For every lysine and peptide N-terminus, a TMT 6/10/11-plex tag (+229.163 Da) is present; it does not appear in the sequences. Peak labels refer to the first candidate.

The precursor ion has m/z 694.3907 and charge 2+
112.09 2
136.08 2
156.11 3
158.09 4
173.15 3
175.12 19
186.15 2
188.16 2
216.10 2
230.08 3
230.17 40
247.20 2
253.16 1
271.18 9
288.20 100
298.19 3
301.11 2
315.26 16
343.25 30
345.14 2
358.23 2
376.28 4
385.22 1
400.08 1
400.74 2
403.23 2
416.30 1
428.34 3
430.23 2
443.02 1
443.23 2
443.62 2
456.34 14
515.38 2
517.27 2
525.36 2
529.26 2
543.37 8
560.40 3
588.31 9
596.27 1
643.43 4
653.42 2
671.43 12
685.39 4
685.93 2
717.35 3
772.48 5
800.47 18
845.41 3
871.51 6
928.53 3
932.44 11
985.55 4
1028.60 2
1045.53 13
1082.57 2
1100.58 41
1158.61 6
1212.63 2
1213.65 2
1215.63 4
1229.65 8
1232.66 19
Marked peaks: 175.12 y1; 288.20 y2; 403.23 y3; 517.27 y5; 588.31 y6; 717.35 y7; 845.41 y8; 932.44 y9; 1045.53 y10; 343.25 b1; 456.34 b2; 543.37 b3; 671.43 b4; 800.47 b5; 871.51 b6; 928.53 b7; 985.55 b8; 1100.58 b9; 1213.65 b10; 158.09 y1-17; 271.18 y2-17; 385.22 y3-18; 443.23 y4-17; 525.36 b3-18; 653.42 b4-18; 1082.57 b9-18; 315.26 a1; 428.34 a2; 515.38 a3; 643.43 a4; 772.48 a5; 685.39 p-18^2+; 216.10 internal SQ; 230.08 internal GGD; 301.11 internal AGGD; 345.14 internal SQE; 112.09 imm R-17; 230.17 whole tag
Suggested sequence: LLSQEAGGDLR
Match confidence: 99%
Alternative assignments: none
Modified residues: only the fixed ones
Backbone bonds with an ion: 10 of 10
Neutral mass: 1386.767 Da
Cleavage: one end was not made by the enzyme
Residues whose order the peaks leave open: none

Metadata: The sample was prepared from Canis lupus familiaris. The sample: strain: MDCK-II. Protease: trypsin. The experiment used Orbitrap Fusion Lumos as its mass spectrometer.